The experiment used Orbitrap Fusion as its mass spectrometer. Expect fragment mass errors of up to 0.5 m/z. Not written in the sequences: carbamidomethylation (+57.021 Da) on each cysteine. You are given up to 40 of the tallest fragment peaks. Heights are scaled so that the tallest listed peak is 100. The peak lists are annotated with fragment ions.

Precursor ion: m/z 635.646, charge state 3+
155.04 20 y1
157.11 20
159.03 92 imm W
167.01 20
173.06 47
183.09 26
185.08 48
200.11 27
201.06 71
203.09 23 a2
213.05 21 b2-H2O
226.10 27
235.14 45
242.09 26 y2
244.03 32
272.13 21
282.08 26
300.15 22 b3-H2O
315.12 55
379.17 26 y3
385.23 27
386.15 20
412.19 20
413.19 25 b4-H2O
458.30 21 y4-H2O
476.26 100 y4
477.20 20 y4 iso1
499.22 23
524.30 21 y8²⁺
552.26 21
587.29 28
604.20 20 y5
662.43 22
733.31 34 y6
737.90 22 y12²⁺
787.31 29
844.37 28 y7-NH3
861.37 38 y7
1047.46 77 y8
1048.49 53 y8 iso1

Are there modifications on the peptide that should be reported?
Yes, record a heavy SILAC label on K16.

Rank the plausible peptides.
ETSLAENIWQEQPHSK[+8.0142] (almost certain)

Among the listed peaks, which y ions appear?
y1, y2, y3, y4, y5, y6, y7, y8 and y12.

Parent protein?
Mitotic checkpoint serine/threonine-protein kinase BUB1 beta (BUB1B, O60566), residues 507 to 522.

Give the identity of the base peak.
m/z 476.26, ion y4, the last 4 residues (PHSK), charge 1+.

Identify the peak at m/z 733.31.
That's y6 at m/z 733.31, in other words the last 6 residues (EQPHSK), charge 1+.